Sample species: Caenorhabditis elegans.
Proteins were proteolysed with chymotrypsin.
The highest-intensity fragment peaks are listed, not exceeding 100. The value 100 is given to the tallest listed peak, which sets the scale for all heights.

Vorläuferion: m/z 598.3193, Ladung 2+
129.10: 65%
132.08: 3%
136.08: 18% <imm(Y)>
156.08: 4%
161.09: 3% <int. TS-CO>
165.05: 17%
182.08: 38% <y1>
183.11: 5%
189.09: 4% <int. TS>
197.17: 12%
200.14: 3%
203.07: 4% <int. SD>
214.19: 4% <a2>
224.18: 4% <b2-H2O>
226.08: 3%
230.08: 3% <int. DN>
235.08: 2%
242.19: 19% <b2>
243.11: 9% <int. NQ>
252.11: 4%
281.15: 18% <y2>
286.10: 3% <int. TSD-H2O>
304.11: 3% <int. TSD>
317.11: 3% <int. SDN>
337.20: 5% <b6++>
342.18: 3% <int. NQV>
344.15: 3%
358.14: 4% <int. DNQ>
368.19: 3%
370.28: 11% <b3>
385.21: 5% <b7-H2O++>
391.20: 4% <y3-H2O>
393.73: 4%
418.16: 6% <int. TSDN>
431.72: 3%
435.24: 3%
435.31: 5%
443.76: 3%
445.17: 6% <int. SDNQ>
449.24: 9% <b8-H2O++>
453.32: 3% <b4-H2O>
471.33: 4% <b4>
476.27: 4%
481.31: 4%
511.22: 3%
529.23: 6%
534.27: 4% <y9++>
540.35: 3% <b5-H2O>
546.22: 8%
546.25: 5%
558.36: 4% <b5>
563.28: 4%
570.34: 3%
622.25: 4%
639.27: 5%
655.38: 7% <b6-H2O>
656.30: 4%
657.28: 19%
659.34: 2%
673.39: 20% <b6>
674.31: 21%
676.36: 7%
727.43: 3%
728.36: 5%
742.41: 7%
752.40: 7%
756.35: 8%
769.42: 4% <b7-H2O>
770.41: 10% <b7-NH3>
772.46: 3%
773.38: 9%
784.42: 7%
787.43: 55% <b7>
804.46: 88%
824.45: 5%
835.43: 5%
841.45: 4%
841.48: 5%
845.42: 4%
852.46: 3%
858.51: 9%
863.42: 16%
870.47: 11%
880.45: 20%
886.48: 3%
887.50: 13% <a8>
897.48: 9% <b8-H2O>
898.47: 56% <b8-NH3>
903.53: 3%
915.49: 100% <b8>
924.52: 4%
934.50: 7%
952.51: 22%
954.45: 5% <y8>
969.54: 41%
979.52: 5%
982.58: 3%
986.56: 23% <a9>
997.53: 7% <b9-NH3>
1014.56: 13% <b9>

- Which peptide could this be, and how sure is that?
    KIKTSDNQVY [secure]